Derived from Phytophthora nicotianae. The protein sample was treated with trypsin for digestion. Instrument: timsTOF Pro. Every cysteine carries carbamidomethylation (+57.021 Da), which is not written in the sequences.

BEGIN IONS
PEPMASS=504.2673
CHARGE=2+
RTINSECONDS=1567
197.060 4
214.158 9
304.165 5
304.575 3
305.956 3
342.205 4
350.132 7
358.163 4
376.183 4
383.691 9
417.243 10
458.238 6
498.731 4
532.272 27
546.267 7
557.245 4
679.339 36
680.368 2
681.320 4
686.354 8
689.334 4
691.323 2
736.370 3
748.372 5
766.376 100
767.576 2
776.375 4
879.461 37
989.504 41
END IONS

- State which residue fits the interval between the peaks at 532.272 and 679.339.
  Observed 147.067, residue mass 147.068, matched to phenylalanine (F).

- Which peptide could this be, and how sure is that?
  #1 QLSFDLER - 0.99

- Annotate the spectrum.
  a2 = 214.16; y2 = 304.17; DLE internal = 358.16; y6(2+) = 383.69; y3 = 417.24; b4-18 = 458.24; y4 = 532.27; y5 = 679.34; b6-18 = 686.35; y6-18 = 748.37; y6 = 766.38; y7 = 879.46

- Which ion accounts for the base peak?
  The peak at m/z 766.376 is the ion y6, which here means the last 6 residues (SFDLER), charge 1+.